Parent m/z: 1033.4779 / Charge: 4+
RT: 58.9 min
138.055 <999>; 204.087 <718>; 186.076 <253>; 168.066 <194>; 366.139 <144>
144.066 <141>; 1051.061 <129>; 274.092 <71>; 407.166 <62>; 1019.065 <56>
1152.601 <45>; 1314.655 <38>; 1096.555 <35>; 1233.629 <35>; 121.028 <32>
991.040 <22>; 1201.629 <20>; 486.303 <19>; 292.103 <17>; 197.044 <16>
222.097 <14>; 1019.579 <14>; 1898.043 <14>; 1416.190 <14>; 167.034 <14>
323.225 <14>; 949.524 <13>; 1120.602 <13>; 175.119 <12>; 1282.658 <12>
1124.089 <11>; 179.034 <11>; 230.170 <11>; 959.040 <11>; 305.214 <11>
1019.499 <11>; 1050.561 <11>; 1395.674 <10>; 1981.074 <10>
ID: [TMTpro]-M[Oxidation]IENGSLSFLPTLR plus an N-glycan near 2232 Da; its composition is open, taking the precursor as the M+1 isotope peak - high
Observed mass: 4129.882 Da
Fragment ions: 138.055 (ox HexNAc fragment), 144.066 (ox HexNAc fragment), 168.066 (ox HexNAc-2H2O), 175.119 (y1+), 186.076 (ox HexNAc-H2O), 204.087 (ox HexNAc), 305.214 (intact tag), 366.139 (ox HexHexNAc), 486.303 (y4+), 949.524 (Y0++), 1051.061 (Y1++), 1152.601 (b8+), 1233.629 (Y3++), 1314.655 (Y4++), 1395.674 (Y5++), 1898.043 (Y0+)

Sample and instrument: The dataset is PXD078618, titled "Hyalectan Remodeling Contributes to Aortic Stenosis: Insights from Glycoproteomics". The sample is from Homo sapiens. Glycoproteomic profiling of human aortic valve leaflets to study extracellular matrix and proteoglycan (hyalectan) remodeling in calcific aortic valve disease. Control valves from transplant donors were compared with noncalcified and calcified regions of diseased valves, multiplexed by TMTpro labelling with a pooled reference channel. Guanidine HCl extracts of valve leaflets; reduction, alkylation, trypsin/LysC digestion, C18 cleanup, TMTpro 16plex labelling, HILIC-Z glycopeptide enrichment into 16 fractions; nanoLC C18 on Orbitrap Ascend with HCD-alt-EThcD. Experimental condition: material: aortic valve leaflet; extract: guanidine HCl extract, glycopeptide enriched (HILIC-Z); multiplexed groups: control valve, noncalcified and calcified regions of diseased valve, pooled reference. Protease used: trypsin. Fragmentation was carried out by HCD, with Orbitrap Ascend as the instrument.